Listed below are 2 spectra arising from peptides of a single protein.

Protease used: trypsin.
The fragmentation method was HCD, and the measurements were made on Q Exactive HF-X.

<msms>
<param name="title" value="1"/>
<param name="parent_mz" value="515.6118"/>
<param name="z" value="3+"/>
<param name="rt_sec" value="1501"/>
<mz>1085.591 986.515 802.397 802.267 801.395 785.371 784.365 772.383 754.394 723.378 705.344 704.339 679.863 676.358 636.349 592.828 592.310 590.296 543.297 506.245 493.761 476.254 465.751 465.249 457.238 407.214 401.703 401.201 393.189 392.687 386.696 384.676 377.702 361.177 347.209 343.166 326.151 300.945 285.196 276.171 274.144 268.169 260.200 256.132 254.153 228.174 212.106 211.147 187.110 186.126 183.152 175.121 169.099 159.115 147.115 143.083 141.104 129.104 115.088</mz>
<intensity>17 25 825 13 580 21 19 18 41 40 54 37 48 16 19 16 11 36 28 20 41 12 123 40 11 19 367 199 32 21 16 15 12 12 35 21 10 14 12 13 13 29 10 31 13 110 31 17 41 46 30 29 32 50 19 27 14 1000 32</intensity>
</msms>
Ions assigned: 175.121 = y1 +R, 276.171 = y2 +T, 347.209 = y3 +A, 476.254 = y4 +E, 590.296 = y5 +N, 704.339 = y6 +N, 801.395 = y7 +P, 401.201 = y7 2+, 986.515 = y8 +K(+57.02), 493.761 = y8 2+, 1085.591 = y9 +V, 543.297 = y9 2+, 592.828 = y10 2+ +V, 636.349 = y11 2+ +S, 679.863 = y12 2+ +S, 723.378 = y13 2+ +S, 187.110 = b2 +VS, 274.144 = b3 +S, 361.177 = b4 +S, 784.365 = y7-NH3, 392.687 = y7-NH3 2+, 169.099 = b2-H2O, 256.132 = b3-H2O, 343.166 = b4-H2O, 159.115 = a2, 326.151 = int. PNN
Candidates, best first:
  VSSSVVK(+57.02)PNNEATR: 90%

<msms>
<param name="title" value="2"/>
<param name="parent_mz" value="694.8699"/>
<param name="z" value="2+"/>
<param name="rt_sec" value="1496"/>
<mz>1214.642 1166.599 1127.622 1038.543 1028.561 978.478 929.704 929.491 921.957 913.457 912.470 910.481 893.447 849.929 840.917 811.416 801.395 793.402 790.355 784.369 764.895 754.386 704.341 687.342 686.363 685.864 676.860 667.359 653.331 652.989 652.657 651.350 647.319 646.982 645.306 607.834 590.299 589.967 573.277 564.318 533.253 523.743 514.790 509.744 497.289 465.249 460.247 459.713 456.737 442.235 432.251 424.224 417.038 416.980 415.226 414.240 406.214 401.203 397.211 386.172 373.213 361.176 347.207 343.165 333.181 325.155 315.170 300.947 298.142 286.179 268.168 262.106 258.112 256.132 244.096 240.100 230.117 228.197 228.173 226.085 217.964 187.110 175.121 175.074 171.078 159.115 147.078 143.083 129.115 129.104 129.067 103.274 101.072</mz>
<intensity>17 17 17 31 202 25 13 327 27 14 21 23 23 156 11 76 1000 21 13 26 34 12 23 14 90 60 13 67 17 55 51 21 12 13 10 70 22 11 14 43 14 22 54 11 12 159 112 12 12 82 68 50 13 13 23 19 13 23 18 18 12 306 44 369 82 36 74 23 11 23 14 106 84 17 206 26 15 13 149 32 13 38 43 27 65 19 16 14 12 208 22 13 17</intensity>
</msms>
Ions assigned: 175.121 = y1 +R, 347.207 = y3 +AT, 590.299 = y5 +NE, 704.341 = y6 +N, 801.395 = y7 +P, 401.203 = y7 2+, 929.491 = y8 +K, 465.249 = y8 2+, 1028.561 = y9 +V, 1127.622 = y10 +V, 564.318 = y10 2+, 607.834 = y11 2+ +S, 651.350 = y12 2+ +S, 175.074 = b2 +SS, 262.106 = b3 +S, 361.176 = b4 +V, 460.247 = b5 +V, 784.369 = y7-NH3, 912.470 = y8-NH3, 456.737 = y8-NH3 2+, 244.096 = b3-H2O, 343.165 = b4-H2O, 442.235 = b5-H2O, 147.078 = a2, 333.181 = a4, 432.251 = a5, 685.864 = parent-H2O 2+, 159.115 = int. SV-CO, 187.110 = int. SV, 228.173 = int. VK, 268.168 = int. SVV-H2O, 286.179 = int. SVV, 373.213 = int. SSVV, 129.115 = R immonium, 686.363 = parent-H2O 2+ iso1
Candidates, best first:
  SSSVVKPNNEATR: 99%

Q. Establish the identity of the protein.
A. Large ribosomal subunit protein uL30 (rpmD, A0AB35G0S4, Leuconostoc gelidum).

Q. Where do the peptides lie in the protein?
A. VSSSVVKPNNEATR (31-44), SSSVVKPNNEATR (32-44).

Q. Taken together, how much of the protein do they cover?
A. 23% (14 of 60 residues).